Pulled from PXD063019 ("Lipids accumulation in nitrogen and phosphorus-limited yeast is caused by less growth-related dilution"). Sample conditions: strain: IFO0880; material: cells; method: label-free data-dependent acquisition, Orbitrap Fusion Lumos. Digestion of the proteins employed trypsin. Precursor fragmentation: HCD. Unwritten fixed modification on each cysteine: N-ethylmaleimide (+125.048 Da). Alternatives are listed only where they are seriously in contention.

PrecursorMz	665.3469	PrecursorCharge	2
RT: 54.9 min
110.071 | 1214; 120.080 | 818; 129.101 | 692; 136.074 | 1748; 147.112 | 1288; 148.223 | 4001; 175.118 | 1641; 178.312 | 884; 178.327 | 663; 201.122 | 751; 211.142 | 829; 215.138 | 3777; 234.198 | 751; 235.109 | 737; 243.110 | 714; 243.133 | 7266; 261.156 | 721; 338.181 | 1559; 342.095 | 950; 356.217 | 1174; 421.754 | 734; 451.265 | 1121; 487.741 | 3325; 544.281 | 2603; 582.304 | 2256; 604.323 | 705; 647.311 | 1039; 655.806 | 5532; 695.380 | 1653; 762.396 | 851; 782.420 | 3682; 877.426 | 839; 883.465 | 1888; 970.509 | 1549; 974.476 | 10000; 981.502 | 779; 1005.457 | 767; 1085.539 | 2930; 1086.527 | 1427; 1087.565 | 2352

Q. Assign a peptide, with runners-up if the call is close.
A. IELPDGTTLENK
Match confidence: 99%
Runners-up: n/a

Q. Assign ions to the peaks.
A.
- 129.101: y1-H2O
- 147.112: y1
- 211.142: internal-LP
- 215.138: a2
- 243.133: b2
- 261.156: y2
- 356.217: b3
- 487.741: y9²⁺
- 544.281: y10²⁺
- 604.323: y5
- 762.396: y7
- 877.426: y8
- 974.476: y9
- 1087.565: y10

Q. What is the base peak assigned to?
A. The ion y9 gives the peak at m/z 974.476; it corresponds to the last 9 residues (PDGTTLENK), charge 1+.

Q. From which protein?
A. UTP--glucose-1-phosphate uridylyltransferase (FGENESH: predicted gene_17.195, A0A0K3CVX1, Rhodotorula toruloides), residues 474 to 485; it is shared, with other genes numbering 3.